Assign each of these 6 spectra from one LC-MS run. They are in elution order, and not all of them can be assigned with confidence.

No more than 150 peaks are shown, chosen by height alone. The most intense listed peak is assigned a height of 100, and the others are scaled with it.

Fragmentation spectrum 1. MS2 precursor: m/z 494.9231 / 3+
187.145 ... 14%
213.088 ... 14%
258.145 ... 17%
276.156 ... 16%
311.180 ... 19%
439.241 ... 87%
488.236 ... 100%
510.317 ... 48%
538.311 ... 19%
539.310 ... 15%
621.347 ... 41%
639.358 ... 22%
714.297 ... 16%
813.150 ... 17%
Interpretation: (cam)-RPQVTLQDPDEK 0.75
Assignments: internal DP = 213.088; y2-H2O = 258.145; y2 = 276.156; b2 = 311.180; b3 = 439.241; y4 = 488.236; a4 = 510.317; b4 = 538.311; b5-H2O = 621.347; b5 = 639.358; y6-NH3 = 714.297

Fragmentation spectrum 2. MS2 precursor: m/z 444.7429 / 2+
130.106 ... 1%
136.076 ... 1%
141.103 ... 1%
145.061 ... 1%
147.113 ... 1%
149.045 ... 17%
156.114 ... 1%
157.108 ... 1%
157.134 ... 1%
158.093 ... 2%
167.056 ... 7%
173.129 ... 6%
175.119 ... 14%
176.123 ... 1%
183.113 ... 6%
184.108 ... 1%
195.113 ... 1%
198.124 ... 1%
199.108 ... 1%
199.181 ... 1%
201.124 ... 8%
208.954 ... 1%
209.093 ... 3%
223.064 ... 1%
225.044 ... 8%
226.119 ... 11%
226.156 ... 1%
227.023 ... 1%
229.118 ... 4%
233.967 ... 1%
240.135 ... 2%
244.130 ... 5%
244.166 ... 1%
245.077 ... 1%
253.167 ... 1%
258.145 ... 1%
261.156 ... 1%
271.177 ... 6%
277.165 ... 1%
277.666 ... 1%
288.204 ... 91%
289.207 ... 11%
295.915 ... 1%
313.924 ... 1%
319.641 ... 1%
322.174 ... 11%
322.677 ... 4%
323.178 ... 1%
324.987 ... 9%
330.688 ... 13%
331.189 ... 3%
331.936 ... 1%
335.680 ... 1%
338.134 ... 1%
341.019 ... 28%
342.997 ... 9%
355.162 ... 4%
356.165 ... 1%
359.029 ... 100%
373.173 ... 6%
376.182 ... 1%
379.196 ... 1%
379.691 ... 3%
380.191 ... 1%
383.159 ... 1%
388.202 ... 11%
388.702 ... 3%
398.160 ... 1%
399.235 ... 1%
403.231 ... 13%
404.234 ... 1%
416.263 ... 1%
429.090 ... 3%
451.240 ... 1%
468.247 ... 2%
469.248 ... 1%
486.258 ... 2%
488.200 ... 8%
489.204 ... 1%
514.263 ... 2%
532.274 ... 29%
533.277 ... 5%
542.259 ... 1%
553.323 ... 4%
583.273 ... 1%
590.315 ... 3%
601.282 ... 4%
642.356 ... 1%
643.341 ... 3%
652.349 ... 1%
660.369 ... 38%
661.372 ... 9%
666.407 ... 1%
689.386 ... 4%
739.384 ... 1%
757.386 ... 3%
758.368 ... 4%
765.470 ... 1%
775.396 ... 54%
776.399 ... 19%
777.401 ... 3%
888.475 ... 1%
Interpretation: IDKEDLR 0.99
Elemental formula: C37H65N11O14 | Precursor mass error: +0.0 ppm | Explained intensity: 62%
Assignments: y1-H2O = 157.108; y1-NH3 = 158.093; y1 = 175.119; y1+i = 176.123; a2 = 201.124; b2 = 229.118; internal KE-H2O = 240.135; internal DK = 244.130; internal ED = 245.077; internal KE = 258.145; y2-NH3 = 271.177; y2 = 288.204; y2+i = 289.207; y5-NH3^2 = 322.174; y5-NH3^2+i = 322.677; y5-NH3^2+2i = 323.178; y5^2 = 330.688; y5^2+i = 331.189; internal DKE-H2O = 355.162; internal DKE-H2O+i = 356.165; internal DKE = 373.173; y6-H2O^2 = 379.196; y6-NH3^2 = 379.691; y6-NH3^2+i = 380.191; y6^2 = 388.202; y6^2+i = 388.702; y3 = 403.231; y3+i = 404.234; b4-H2O = 468.247; b4-H2O+i = 469.248; b4 = 486.258; internal DKED = 488.200; internal DKED+i = 489.204; y4-H2O = 514.263; y4 = 532.274; y4+i = 533.277; b5-H2O = 583.273; b5 = 601.282; y5-H2O = 642.356; y5-NH3 = 643.341; y5 = 660.369; y5+i = 661.372; y6-H2O = 757.386; y6-NH3 = 758.368; y6 = 775.396; y6+i = 776.399; y6+2i = 777.401; precursor = 888.475

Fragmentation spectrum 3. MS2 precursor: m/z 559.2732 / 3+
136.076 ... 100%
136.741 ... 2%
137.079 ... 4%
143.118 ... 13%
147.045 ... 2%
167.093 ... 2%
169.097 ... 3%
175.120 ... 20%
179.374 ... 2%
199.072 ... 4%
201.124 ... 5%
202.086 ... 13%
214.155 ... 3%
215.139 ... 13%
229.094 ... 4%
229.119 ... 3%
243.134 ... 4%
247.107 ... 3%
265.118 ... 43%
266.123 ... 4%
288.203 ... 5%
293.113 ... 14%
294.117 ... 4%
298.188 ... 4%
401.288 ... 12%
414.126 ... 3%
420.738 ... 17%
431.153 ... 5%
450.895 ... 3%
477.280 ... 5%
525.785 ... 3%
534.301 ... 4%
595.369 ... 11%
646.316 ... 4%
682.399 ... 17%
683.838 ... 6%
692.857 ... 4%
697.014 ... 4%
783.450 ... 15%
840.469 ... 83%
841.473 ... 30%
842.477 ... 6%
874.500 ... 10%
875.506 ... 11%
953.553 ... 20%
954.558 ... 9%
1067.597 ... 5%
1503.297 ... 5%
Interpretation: YEDSNNLGTSH(cam)LLR 0.90
Elemental formula: C70H110N22O26 | Precursor mass error: +1.0 ppm | Explained intensity: 80%
Assignments: immonium Y = 136.076; immonium Y+i = 137.079; y1 = 175.120; internal NN = 229.094; a2 = 265.118; a2+i = 266.123; y2 = 288.203; b2 = 293.113; b2+i = 294.117; y4^2 = 298.188; y3 = 401.288; y7^2 = 420.738; internal DSNN = 431.153; y8^2 = 477.280; y9-NH3^2 = 525.785; y9^2 = 534.301; y4 = 595.369; y5 = 682.399; y12-NH3^2 = 683.838; y6 = 783.450; y7 = 840.469; y7+i = 841.473; y7+2i = 842.477; y8 = 953.553; y8+i = 954.558; y9 = 1067.597

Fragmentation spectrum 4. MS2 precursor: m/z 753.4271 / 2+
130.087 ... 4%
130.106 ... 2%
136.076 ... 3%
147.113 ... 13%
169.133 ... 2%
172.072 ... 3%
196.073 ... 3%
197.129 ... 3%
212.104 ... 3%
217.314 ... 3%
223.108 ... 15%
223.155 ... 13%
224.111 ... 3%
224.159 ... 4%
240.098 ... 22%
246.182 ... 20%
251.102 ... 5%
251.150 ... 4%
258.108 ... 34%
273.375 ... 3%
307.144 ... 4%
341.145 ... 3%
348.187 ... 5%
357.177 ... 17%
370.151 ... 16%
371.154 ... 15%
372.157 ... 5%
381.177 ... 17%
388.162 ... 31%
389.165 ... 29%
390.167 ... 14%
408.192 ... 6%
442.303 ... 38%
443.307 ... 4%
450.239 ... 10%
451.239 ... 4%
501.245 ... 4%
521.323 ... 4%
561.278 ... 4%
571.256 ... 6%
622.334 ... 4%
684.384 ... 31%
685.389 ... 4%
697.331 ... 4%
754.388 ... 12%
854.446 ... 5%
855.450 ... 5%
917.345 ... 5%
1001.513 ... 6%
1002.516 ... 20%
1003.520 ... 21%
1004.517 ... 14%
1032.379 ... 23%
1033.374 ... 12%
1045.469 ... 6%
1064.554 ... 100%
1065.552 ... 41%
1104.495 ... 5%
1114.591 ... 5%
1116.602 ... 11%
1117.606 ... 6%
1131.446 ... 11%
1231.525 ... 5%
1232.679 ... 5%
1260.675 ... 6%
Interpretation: (cam)-RPPLYPPADPVVK 0.30
Assignments: y1-NH3 = 130.087; immonium Y = 136.076; y1 = 147.113; y2 = 246.182; internal PPAD = 381.177; y4 = 442.303; y4+i = 443.307; b4 = 521.323; b11-NH3^2 = 622.334; b5 = 684.384; b5+i = 685.389; b9 = 1064.554; b9+i = 1065.552; a11 = 1232.679; b11 = 1260.675

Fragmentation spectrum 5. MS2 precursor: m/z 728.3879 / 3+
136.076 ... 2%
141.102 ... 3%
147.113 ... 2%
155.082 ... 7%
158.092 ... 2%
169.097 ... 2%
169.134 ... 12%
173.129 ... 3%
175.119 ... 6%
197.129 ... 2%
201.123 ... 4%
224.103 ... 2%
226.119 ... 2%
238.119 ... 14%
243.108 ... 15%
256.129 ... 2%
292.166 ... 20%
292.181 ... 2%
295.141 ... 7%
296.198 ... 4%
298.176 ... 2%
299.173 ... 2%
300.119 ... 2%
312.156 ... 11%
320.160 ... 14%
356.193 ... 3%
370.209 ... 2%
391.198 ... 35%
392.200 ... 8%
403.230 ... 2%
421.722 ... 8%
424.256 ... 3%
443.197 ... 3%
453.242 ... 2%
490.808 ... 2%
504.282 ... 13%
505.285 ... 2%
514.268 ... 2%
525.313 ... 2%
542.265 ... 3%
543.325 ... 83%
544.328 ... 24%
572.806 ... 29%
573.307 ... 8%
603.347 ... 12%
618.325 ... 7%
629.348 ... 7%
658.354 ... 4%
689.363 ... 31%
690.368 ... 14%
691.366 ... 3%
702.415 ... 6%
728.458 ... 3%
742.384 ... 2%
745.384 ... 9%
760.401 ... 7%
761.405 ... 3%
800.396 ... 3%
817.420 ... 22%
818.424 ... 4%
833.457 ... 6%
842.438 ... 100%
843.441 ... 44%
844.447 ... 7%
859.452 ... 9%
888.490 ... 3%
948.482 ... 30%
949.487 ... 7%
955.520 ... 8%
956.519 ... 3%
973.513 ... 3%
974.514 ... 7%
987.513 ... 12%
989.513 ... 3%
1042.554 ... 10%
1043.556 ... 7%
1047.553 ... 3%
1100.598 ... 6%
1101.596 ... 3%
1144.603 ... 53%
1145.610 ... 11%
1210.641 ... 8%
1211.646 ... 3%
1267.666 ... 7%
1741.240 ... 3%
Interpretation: (cam)-VYAINAAGVGPASLPSDPVTAR 0.75
Assignments: immonium Y = 136.076; internal PA-CO = 141.102; internal GP = 155.082; y1-NH3 = 158.092; internal PA = 169.097; internal PV-CO = 169.134; internal SL-CO = 173.129; y1 = 175.119; internal PV = 197.129; internal SL = 201.123; internal GPA = 226.119; internal PAS-H2O = 238.119; internal PAS = 256.129; a2 = 292.166; internal SLP = 298.176; internal AIN = 299.173; internal PSD = 300.119; internal DPV = 312.156; b2 = 320.160; internal AINA = 370.209; b3 = 391.198; b3+i = 392.200; y8^2 = 421.722; b4 = 504.282; b4+i = 505.285; y5-H2O = 525.313; y5 = 543.325; y5+i = 544.328; b5 = 618.325; y6 = 658.354; b6 = 689.363; b6+i = 690.368; b6+2i = 691.366; b7-H2O = 742.384; y7 = 745.384; b7 = 760.401; b7+i = 761.405; b8-NH3 = 800.396; b8 = 817.420; b8+i = 818.424; y8 = 842.438; y8+i = 843.441; y8+2i = 844.447; y9 = 955.520; y9+i = 956.519; b10 = 973.513; y10 = 1042.554; y10+i = 1043.556; y12 = 1210.641; y12+i = 1211.646; y13 = 1267.666

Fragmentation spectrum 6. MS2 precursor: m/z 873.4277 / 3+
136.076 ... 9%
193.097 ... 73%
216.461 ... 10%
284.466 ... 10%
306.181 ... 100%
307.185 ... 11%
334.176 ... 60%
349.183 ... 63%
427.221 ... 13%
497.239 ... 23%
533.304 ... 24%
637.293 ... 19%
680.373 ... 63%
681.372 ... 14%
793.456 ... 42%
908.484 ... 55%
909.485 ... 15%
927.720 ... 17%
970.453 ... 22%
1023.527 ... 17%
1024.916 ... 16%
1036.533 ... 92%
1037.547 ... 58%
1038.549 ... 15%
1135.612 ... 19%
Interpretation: (cam)-YLYSASIDLNDGNVQDIFALSSR 0.40
Assignments: immonium Y = 136.076; a1 = 193.097; a2 = 306.181; a2+i = 307.185; b2 = 334.176; y3 = 349.183; b3 = 497.239; y5 = 533.304; b5-H2O = 637.293; y6 = 680.373; y6+i = 681.372; y7 = 793.456; y8 = 908.484; y8+i = 909.485; b8 = 970.453; y9 = 1036.533; y10 = 1135.612

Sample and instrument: Sample: Mus musculus. Laser microdissection of type I and II soleus fiber sarcoplasm; formic acid lysis, reduction/alkylation, tryptic digestion; ~200 ng peptides on UltiMate 3000 nano LC coupled to Q Exactive, label-free DDA; Mascot search, spectral counting. Sample details: material: soleus muscle fiber sarcoplasm, laser-microdissected; extract: tryptic digest. Protease for the digest: trypsin. Measured on Q Exactive.